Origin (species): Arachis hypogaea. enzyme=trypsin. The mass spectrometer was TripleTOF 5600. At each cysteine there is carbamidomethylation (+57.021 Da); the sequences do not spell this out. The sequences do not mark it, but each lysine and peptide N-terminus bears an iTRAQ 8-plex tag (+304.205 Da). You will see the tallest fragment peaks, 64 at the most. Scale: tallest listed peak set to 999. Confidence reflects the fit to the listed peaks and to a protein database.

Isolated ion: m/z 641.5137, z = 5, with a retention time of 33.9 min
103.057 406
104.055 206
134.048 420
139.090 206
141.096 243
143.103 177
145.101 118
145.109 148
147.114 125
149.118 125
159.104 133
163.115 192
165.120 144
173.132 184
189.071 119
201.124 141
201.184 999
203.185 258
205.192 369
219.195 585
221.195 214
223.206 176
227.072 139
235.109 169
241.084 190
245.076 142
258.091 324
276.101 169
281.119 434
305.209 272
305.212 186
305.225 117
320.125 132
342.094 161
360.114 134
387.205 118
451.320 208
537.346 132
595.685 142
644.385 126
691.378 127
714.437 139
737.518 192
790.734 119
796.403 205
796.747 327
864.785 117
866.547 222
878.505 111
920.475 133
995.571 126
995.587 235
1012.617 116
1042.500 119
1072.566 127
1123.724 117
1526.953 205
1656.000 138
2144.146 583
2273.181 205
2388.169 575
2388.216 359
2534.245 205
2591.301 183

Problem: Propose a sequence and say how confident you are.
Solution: KEEKVEEEDDEDFGMSLFD
Est. probability: 99%
Not ruled out: n/a

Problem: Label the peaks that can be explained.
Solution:
104.055 immonium M
258.091 int. GMS-H2O
276.101 int. GMS
305.212 whole tag
320.125 int. DFG
595.685 b7+++
714.437 b4++
737.518 b1+
796.747 b12+++
864.785 b14+++
866.547 b2+
995.587 b3+
1072.566 b10++
1526.953 b5+
1656.000 b6+
2144.146 b10+
2273.181 b11+
2388.216 b12+

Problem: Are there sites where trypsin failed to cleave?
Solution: Yes; the enzyme missed 2, after K1 and K4.

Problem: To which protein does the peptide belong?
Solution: 60S acidic ribosomal protein P3 (Ahy_A10g050391, A0A445B993), residues 102 to 120.

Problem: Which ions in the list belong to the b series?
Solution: b1, b2, b3, b4, b5, b6, b7, b10, b11, b12 and b14.